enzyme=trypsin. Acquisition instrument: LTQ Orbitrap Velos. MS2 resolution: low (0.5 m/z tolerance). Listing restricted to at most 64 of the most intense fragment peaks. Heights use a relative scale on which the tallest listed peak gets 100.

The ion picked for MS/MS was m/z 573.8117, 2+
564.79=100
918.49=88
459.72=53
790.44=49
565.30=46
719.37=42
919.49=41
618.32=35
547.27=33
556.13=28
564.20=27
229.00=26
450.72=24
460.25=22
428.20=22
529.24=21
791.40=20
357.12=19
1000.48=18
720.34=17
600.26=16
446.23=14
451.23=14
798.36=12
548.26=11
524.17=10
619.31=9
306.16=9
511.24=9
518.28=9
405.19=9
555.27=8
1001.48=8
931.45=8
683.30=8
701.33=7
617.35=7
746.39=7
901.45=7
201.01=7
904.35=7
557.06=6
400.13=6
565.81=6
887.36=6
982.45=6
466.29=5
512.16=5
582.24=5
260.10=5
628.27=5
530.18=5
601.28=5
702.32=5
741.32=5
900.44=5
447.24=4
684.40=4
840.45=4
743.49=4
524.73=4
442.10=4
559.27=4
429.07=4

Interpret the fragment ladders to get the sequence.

The precursor sits at m/z 573.8117 with charge 2+, so the neutral mass is 1145.609 Da.

In the y series, reading runs from the C-terminus and begins at water plus a proton (19.018):
y2 260.10: +241.08 = a gap that fits K/Q + L/I (order open)
y3 446.23: +186.13 = W
y4 547.27: +101.04 = T
y5 618.32: +71.05 = A
y6 719.37: +101.05 = T
y7 790.44: +71.07 = A
y8 918.49: +128.05 = K/Q
Subtracting the last y ion from MH+: 228.13 = a gap that fits D + L/I, or E + V, or M + P, or N + N (order open)

For the b series, read from the N-terminus and start from a proton (1.007):
b2 229.00: +227.99 = a gap that fits D + L/I, or E + V, or M + P, or N + N (order open)
b3 357.12: +128.12 = K/Q
b4 428.20: +71.08 = A
b5 529.24: +101.04 = T
b6 600.26: +71.02 = A
b8 887.36: +287.10 = a gap that fits M + R, or T + W (order open)
b9 1000.48: +113.12 = L/I
The last b ion falls 128.13 short of MH+ minus water, which corresponds to K/Q

The steps fix [227.99](K/Q)ATATWL(K/Q), where a mass stands for residues that they leave open. I and L are not distinguished.

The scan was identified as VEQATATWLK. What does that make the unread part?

VE accounts for the 227.99 gap (calc. 228.111).
Total: 1145.608 Da calculated, 1145.609 Da from the precursor.

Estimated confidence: 99%
Peak annotations: y2 (260.10) | y3 (446.23) | y4 (547.27) | y5 (618.32) | y6 (719.37) | y7 (790.44) | y8 (918.49) | y8 2+ (459.72) | y9 2+ (524.17) | b2 (229.00) | b3 (357.12) | b4 (428.20) | b5 (529.24) | b6 (600.26) | b8 (887.36) | b9 (1000.48) | y8-H2O (900.44) | y8-NH3 (901.45) | y8-H2O 2+ (450.72) | b5-H2O (511.24) | b6-H2O (582.24) | b7-H2O (683.30) | b9-H2O (982.45) | a2 (201.01) | a4 (400.13) | precursor-H2O 2+ (564.79) | b4 iso1 (429.07) | y3 iso1 (447.24) | y4 iso1 (548.26) | y5 iso1 (619.31) | y6 iso1 (720.34) | y7 iso1 (791.40) | y8 iso1 (919.49) | b9 iso1 (1001.48)